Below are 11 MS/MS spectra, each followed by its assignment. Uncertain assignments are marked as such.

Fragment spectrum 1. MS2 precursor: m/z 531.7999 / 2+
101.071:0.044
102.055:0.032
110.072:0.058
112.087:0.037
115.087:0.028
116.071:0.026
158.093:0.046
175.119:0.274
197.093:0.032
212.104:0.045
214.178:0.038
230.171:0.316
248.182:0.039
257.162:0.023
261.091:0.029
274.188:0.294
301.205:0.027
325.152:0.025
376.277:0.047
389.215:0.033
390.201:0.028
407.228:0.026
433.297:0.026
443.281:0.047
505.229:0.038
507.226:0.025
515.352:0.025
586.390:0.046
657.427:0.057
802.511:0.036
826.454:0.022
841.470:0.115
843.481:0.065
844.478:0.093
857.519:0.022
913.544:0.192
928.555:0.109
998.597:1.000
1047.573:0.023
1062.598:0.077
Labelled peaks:
101.07 → Q immonium
112.09 → R-NH3 immonium
158.09 → y1-NH3
175.12 → y1
197.09 → b2-CH4SO
230.17 → tag ion
261.09 → b2
325.15 → b3-CH4SO
515.35 → y2-NH3
586.39 → y3-NH3
657.43 → y4-NH3
802.51 → y5
1062.60 → parent
Putative peptide: [Acetyl]-AM[Oxidation]QAAK[TMT6plex]R (confidence 0.25); alternatively none of these (confidence 0.75)

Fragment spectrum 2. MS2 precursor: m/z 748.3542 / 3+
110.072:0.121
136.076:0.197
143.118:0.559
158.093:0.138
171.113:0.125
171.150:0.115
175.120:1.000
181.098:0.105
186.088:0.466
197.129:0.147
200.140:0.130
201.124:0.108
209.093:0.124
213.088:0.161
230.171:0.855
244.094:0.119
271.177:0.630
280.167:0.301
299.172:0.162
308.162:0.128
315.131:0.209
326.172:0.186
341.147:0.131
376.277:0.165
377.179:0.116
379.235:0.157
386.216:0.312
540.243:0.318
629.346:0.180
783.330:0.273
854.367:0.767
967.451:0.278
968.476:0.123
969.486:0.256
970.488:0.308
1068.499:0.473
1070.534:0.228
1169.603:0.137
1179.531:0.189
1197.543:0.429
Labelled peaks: none
Putative peptide: unassigned

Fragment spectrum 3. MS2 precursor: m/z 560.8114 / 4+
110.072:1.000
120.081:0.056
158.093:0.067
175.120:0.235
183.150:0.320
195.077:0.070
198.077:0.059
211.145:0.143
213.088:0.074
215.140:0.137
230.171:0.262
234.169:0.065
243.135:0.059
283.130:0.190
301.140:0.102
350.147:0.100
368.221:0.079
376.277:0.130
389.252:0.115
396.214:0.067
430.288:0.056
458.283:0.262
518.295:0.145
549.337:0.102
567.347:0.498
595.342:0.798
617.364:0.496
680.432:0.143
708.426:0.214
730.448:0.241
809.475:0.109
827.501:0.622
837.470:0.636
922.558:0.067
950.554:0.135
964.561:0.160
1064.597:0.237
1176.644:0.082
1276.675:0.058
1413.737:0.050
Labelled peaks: none
Putative peptide: none found

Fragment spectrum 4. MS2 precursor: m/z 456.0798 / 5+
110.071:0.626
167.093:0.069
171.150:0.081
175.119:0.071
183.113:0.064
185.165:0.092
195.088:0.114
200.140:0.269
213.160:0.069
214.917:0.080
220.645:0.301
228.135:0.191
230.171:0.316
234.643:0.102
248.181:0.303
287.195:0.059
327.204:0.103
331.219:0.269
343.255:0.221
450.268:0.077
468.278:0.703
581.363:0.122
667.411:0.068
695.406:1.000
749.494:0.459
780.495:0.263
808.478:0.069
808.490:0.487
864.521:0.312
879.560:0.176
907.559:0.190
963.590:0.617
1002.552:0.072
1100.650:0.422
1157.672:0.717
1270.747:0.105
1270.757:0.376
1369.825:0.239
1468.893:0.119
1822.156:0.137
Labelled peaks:
110.07 → H immonium
175.12 → y1
230.17 → tag ion
343.26 → b1
780.50 → a5
808.49 → b5
879.56 → a6
907.56 → b6
1157.67 → y10
1369.83 → y12
1468.89 → y13
Putative peptide: [TMT6plex]-LHSLQVLVLSNNALRTLR (confidence 0.60); alternatively none of these (confidence 0.40)

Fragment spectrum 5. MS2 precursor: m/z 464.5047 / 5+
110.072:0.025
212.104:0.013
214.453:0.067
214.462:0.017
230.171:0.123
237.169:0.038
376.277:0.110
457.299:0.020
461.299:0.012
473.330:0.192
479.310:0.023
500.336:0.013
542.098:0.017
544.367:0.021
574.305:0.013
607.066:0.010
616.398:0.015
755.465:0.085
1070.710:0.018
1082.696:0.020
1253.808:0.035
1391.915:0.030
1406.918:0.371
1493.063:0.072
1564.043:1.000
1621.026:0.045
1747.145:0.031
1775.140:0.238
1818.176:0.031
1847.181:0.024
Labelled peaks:
230.17 → tag ion
237.17 → y2(2+)
376.28 → y1
473.33 → y2
544.37 → y3
1747.15 → a9
1775.14 → b9
Putative peptide: [TMT6plex]-K[TMT6plex]FEK[TMT6plex]NLTLLAPK[TMT6plex] (confidence 0.60); alternatively none of these (confidence 0.40)

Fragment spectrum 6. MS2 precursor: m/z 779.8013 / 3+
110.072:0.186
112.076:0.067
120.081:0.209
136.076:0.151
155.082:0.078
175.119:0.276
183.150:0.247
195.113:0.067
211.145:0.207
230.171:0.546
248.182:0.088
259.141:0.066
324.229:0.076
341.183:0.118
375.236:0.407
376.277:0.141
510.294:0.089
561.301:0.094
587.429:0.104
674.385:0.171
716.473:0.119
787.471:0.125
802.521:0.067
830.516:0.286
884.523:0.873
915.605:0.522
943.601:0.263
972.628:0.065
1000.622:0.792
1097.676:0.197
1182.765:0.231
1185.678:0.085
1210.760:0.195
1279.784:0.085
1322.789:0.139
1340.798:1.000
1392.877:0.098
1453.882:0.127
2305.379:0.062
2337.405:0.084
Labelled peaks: none
Putative peptide: no reliable match

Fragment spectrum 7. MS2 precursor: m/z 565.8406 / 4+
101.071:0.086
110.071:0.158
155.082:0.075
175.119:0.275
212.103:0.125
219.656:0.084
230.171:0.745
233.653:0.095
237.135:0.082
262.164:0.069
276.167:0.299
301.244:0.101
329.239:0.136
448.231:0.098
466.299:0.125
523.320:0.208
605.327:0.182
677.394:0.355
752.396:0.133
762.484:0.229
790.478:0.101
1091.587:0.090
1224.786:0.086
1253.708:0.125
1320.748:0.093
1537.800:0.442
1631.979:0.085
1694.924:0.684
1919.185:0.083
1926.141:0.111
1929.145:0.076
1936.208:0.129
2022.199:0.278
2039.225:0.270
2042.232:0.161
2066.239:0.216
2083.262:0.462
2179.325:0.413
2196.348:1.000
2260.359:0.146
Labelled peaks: none
Putative peptide: unknown

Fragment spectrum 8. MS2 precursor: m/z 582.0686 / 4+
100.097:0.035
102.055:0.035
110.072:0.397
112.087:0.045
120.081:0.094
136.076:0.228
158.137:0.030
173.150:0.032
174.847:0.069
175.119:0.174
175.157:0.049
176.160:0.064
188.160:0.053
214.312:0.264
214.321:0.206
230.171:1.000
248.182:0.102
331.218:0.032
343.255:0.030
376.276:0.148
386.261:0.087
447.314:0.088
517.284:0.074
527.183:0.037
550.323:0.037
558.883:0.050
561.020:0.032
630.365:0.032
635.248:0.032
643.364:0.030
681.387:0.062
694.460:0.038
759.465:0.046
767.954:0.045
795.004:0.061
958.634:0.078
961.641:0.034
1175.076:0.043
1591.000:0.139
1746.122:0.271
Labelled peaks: none
Putative peptide: unidentified

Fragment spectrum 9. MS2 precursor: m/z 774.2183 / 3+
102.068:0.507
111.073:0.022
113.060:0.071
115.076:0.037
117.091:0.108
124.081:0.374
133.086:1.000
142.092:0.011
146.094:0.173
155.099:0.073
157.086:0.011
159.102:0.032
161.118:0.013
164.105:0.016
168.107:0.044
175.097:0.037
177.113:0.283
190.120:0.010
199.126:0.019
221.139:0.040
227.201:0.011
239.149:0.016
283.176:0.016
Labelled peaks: none
Putative peptide: no reliable match

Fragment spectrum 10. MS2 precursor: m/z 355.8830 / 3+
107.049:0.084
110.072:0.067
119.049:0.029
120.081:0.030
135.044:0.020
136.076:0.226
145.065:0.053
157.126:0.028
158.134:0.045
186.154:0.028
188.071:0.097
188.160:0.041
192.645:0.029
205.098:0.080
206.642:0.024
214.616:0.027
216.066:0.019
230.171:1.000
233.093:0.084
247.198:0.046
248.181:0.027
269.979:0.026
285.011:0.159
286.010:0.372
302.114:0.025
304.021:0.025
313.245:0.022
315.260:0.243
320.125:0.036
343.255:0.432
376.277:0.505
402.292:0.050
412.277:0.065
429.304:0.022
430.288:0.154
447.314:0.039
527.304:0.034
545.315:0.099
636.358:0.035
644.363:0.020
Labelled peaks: none
Putative peptide: none found

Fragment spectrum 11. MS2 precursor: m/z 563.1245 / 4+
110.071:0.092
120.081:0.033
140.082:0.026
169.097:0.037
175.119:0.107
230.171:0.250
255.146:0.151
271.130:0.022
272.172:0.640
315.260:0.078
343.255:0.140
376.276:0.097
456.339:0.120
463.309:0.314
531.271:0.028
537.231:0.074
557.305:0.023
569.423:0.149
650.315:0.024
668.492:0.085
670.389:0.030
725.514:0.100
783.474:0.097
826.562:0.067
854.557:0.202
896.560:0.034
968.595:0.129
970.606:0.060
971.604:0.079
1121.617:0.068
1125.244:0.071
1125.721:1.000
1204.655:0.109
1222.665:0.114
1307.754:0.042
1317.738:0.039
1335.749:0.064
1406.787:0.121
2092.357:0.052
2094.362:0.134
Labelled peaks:
120.08 → F immonium
230.17 → tag ion
376.28 → y1
1125.24 → parent(2+)
Putative peptide: [TMT6plex]-FILVLNEK[TMT6plex]K[TMT6plex]TK[TMT6plex] (confidence 0.40); alternatively none of these (confidence 0.60)

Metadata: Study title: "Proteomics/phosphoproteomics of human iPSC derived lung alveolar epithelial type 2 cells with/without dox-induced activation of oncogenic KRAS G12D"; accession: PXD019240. The sample under study is from Homo sapiens. The proteins underwent trypsin digestion. MS/MS acquired on Q Exactive HF-X. These are deconvoluted peaks, so an ion of higher charge, the precursor included, can appear at its 1+ m/z.